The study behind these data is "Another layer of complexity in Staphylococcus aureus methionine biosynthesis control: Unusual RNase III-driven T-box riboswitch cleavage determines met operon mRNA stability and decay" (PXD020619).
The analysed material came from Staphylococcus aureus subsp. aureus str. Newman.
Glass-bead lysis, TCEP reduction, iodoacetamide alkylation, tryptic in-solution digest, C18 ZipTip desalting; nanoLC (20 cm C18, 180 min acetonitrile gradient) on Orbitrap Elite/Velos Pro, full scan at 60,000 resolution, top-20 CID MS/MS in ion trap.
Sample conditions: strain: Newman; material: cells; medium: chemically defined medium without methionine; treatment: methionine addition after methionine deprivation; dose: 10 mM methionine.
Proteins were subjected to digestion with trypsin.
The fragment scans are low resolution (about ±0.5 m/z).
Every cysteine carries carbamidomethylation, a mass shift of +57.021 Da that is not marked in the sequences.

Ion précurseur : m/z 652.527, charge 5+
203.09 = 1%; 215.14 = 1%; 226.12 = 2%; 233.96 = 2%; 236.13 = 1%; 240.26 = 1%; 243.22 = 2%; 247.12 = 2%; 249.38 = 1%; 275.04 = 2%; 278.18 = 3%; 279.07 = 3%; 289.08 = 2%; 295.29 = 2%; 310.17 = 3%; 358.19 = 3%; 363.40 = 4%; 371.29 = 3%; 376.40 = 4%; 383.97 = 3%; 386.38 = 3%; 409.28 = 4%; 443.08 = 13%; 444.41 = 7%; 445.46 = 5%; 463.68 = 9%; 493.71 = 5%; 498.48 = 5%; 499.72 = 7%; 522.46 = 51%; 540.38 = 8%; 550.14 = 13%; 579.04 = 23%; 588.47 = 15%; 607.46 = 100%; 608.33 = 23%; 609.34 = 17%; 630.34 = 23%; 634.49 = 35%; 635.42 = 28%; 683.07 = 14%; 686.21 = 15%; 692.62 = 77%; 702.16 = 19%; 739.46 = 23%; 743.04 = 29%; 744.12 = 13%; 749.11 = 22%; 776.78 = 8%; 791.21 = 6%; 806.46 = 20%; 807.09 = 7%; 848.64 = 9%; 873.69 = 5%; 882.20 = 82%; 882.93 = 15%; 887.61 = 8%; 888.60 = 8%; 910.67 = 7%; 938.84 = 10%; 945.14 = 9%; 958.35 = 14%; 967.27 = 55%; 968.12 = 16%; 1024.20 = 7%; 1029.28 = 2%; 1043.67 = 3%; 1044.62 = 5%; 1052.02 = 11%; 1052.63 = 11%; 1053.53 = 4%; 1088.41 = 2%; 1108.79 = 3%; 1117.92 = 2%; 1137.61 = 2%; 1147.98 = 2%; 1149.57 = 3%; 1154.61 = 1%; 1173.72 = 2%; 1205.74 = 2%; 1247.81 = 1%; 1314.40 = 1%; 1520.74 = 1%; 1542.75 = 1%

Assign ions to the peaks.
mz,ion
887.61,y7
444.41,y7++
522.46,y9++ +GV
579.04,y10++ +L
607.46,y11++ +G
692.62,y13++ +GI
749.11,y14++ +L
499.72,y14+++
806.46,y15++ +D
945.14,y17++ +NY
630.34,y17+++
376.40,b7++
686.21,b12++
743.04,b13++ +N
550.14,b14+++ +Y
882.20,b15++ +D
588.47,b15+++
938.84,b16++ +L
967.27,b17++ +G
683.07,b18+++ +I
1052.02,b19++ +G
1108.79,b20++ +L
739.46,b20+++
958.35,b17-H2O++ or b17-NH3++

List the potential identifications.
SHGDLIKDFEDINYDLGIGLGVYDIHSPR
ID confidence: 99%
Close rivals: none in contention

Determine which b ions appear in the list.
b7, b12, b13, b14, b15, b16, b17, b18, b19 and b20.

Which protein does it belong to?
5-methyltetrahydropteroyltriglutamate--homocysteine methyltransferase (metE, A6QE38), residues 658 to 686.